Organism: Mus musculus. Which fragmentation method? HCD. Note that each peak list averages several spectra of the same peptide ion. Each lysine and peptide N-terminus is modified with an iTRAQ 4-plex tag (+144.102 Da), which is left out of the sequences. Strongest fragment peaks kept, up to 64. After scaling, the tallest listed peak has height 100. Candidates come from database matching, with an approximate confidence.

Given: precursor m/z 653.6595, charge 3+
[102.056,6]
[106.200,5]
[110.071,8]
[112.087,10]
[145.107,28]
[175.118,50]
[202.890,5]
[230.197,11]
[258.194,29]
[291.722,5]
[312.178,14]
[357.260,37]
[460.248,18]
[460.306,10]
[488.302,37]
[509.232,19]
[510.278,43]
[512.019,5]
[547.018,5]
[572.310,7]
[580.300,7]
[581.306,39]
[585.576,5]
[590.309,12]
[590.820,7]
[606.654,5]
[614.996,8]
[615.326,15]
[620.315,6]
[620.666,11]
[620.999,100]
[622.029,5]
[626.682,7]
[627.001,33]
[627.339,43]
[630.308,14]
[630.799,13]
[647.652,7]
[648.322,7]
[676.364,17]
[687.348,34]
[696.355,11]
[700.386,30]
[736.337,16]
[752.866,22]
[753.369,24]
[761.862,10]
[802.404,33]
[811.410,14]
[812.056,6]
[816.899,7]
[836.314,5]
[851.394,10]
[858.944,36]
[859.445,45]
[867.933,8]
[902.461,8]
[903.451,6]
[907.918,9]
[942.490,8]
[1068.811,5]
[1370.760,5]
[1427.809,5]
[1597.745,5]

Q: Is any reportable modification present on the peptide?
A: Yes. The peptide carries the following: phosphorylation on S11.

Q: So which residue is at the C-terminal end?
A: Arginine, i.e. R.

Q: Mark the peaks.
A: 175.12 (y1 +R) | 312.18 (y2 +H) | 510.28 (y4 +PT) | 509.23 (y8 2+) | 630.31 (y10 2+ +LE) | 736.34 (y12 2+ +PD) | 851.39 (y14 2+ +VM) | 258.19 (b1 +I) | 357.26 (b2 +V) | 488.30 (b3 +M) | 700.39 (b5 +PD) | 460.25 (y8-H3PO4 2+) | 581.31 (y10-H3PO4 2+) | 687.35 (y12-H3PO4 2+) | 752.87 (y13-H3PO4 2+) | 802.40 (y14-H3PO4 2+) | 676.36 (b11-H3PO4 2+) | 230.20 (a1) | 460.31 (a3) | 621.00 (precursor-H3PO4 3+) | 647.65 (precursor-H2O 3+) | 102.06 (imm E) | 110.07 (imm H) | 112.09 (imm R-NH3) | 145.11 (intact tag) | 630.80 (y10 2+ 13C) | 753.37 (y13-H3PO4 2+ 13C)

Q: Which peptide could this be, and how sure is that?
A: IVMPDLEPSRS[+79.9663]PTHR
Conf.: 95%
Competing matches: IVMPDLEPS[+79.9663]RSPTHR (confidence 5%)
These differ only in where the modification sits.

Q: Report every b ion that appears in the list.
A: b1, b2, b3 and b5.